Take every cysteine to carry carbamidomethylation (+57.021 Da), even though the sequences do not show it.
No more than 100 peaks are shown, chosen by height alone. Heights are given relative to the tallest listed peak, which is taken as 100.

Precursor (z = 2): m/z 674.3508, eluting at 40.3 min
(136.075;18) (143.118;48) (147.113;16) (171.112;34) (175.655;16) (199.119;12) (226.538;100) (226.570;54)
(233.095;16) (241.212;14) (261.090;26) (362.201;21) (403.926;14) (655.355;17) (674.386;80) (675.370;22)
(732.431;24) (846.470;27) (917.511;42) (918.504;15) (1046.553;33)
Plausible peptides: {"AVMEANGSILTNK": "99%"}
Modified residues: none
Formula: C56H98N16O20S
Mass error: +0.5 ppm
Matched intensity: 44%
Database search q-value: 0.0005
Cleavage: one end was not made by the enzyme
Residues whose order the peaks leave open: A1-V2, G7-L10, T11-N12
Fragment ions: 143.118 (a2+); 917.511 (y9+); 171.112 (b2+); 1046.553 (y10+); 846.470 (y8+); 261.090 (internal-ME); 732.431 (y7+); 362.201 (y3+); 147.113 (y1+); 233.095 (internal-ME-CO)

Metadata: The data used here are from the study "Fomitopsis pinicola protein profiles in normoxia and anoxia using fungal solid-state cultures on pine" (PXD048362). The sample was obtained from Fomitopsis pinicola. enzyme=trypsin. Mass spectrometer: Orbitrap Exploris 480.